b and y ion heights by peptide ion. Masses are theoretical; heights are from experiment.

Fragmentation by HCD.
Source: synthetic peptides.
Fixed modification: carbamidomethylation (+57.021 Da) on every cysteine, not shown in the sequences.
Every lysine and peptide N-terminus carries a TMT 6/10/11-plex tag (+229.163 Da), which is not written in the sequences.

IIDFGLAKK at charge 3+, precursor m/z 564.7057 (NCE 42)
343.25	100	b1
367.27	5	y2^2
376.28	53	y1
402.79	13	y3^2
456.34	21	b2
459.33	6	y4^2
487.84	17	y5^2
561.38	79	y6^2
571.37	77	b3
618.89	27	y7^2
658.92	7	b8^2
675.43	44	y8^2
718.43	8	b4
733.53	13	y2
775.46	20	b5
804.57	12	y3
888.54	10	b6
917.65	3	y4
959.58	8	b7
974.68	9	y5
1121.74	5	y6
1236.77	6	y7
1349.86	2	y8

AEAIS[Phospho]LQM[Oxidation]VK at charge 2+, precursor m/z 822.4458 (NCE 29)
301.21	37	b1
376.28	100	y1
430.25	80	b2
475.34	37	y2
501.29	70	b3
614.37	77	b4
622.38	17	y3
863.52	21	y5
1022.51	7	b7
1030.52	7	y6

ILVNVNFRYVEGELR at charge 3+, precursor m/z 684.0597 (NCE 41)
175.12	100	y1
288.20	96	y2
343.25	42	b1
417.25	4	y3
456.34	44	b2
474.27	32	y4
555.41	29	b3
584.81	2	y9^2
593.37	8	b8^2
603.31	13	y5
669.45	40	b4
674.90	5	b9^2
691.36	2	y11^2
702.38	17	y6
724.43	5	b10^2
748.39	3	y12^2
768.52	12	b5
788.96	9	b11^2
797.92	6	y13^2
817.47	9	b12^2
854.46	12	y14^2
865.44	19	y7
881.99	19	b13^2
938.53	5	b14^2

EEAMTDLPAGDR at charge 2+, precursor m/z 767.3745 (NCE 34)
175.12	61	y1
290.15	2	y2
347.17	4	y3
359.21	26	b1
418.20	3	y4
488.26	25	b2
515.26	18	y5
559.29	19	b3
628.34	100	y6
690.33	12	b4
743.37	3	y7
791.38	4	b5
844.42	4	y8
906.41	61	b6
975.46	4	y9
1019.49	13	b7
1046.49	6	y10
1175.54	5	y11
1187.58	1	b9
1359.63	4	b11

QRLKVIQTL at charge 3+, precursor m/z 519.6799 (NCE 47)
132.10	100	y1
233.15	54	y2
257.67	42	b2^2
358.23	58	b1
465.81	12	y6^2
492.84	50	b4^2
514.33	21	b2
522.35	12	y7^2
542.37	38	b5^2
598.92	29	b6^2
627.41	50	b3
662.95	8	b7^2
930.62	4	y6
1043.70	4	y7

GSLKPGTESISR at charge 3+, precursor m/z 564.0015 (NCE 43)
175.12	88	y1
262.15	13	y2
287.19	16	b1
374.22	38	b2
375.24	11	y3
422.79	93	b4^2
462.27	45	y4
487.31	31	b3
499.82	13	b6^2
550.35	24	b7^2
591.31	7	y5
602.35	12	y9^2
614.87	67	b8^2
658.38	59	b9^2
658.89	44	y10^2
692.36	4	y6
702.41	6	y11^2
714.93	7	b10^2
749.38	15	y7
844.57	6	b4
846.43	100	y8

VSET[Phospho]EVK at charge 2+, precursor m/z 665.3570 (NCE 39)
329.24	76	b1
376.28	100	y1
416.27	26	b2
475.34	51	y2
545.31	32	b3
604.39	40	y3